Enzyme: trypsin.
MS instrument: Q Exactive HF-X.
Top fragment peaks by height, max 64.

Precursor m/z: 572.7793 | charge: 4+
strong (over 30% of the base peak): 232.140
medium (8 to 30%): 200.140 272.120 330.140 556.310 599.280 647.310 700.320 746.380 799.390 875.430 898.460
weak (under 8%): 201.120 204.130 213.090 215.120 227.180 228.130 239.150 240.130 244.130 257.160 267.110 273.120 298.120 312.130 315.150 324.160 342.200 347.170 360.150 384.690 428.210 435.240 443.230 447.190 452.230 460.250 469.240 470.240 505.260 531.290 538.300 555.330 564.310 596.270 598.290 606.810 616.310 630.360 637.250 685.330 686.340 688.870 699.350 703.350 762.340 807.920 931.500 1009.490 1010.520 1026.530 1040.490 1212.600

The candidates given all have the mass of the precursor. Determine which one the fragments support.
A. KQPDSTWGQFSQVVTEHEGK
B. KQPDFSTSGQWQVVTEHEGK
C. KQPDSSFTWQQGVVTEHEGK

Selected: B, KQPDFSTSGQWQVVTEHEGK. b and y ions with a match: 8 for A, 13 for B and 8 for C.

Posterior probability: 99%
Assignments: 239.150 b2-H2O | 240.130 b2-NH3 | 257.160 b2 | 273.120 internal-SGQ | 447.190 internal-PDFS | 452.230 y4-H2O | 469.240 b4 | 470.240 y4 | 505.260 y9-NH3++ | 598.290 b5-H2O | 599.280 y5 | 606.810 y10++ | 616.310 b5 | 685.330 b6-H2O | 699.350 y12++ | 700.320 y6 | 703.350 b6 | 799.390 y7 | 898.460 y8 | 1009.490 y9-NH3 | 1026.530 y9 | 1212.600 y10